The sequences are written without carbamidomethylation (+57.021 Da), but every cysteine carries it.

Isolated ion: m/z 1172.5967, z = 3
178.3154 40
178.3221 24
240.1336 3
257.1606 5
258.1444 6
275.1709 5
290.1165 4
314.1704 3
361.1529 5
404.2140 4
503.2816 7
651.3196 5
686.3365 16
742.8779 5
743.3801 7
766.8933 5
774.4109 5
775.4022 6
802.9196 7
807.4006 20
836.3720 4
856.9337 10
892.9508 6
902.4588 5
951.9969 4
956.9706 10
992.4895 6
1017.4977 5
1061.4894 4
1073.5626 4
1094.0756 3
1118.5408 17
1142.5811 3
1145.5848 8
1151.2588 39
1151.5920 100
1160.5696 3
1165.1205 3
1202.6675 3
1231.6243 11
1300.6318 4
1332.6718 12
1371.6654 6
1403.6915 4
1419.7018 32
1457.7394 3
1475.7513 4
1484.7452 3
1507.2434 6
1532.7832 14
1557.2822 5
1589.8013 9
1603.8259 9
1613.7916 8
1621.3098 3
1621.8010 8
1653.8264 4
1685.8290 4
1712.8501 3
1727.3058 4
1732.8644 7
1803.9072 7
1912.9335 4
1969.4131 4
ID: AM[+15.9949]AAIQANREDLALEVAEAISTLTNERDVEQK [99%]
Chemical formula: C146H247N43O55S
Theoretical neutral mass: 3514.7573 Da
Precursor error: +3.1 ppm
Backbone bonds with an ion: 21 of 31
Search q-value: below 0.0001
Observed mass: 3514.768 Da
Residues whose order the peaks leave open: A1-A3, I5-Q6, A7-D11, N25-E26, R27-D28, Q31-K32
Identified fragments: 275.1709 y2; 404.2140 y3; 503.2816 y4; 774.4109 y6; 1017.4977 y8; 1118.5408 y9; 1231.6243 y10; 1332.6718 y11; 1419.7018 y12; 1532.7832 y13; 766.8933 y13(2+); 1603.8259 y14; 1732.8644 y15; 1803.9072 y16; 902.4588 y16(2+); 951.9969 y17(2+); 1165.1205 y21(2+); 1457.7394 y26(2+); 290.1165 b3; 361.1529 b4; 1300.6318 b12; 1371.6654 b13; 686.3365 b13(2+); 1484.7452 b14; 742.8779 b14(2+); 1613.7916 b15; 807.4006 b15(2+); 1712.8501 b16; 856.9337 b16(2+); 1912.9335 b18; 956.9706 b18(2+); 992.4895 b19(2+); 1507.2434 b28(2+); 1621.3098 b30(2+); 257.1606 y2-18; 258.1444 y2-17; 1151.2588 precursor-64(3+); 314.1704 int ALE; 743.3801 b14(2+) isotope; 1151.5920 precursor-64(3+) isotope; 1621.8010 b30(2+) isotope

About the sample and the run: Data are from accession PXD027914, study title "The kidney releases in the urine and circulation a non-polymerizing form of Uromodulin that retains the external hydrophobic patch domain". Recorded for this sample: organism: Homo sapiens; method: Orbitrap Fusion Lumos, trypsin digest, EThcD. Digested with trypsin. Fragmentation | HCD.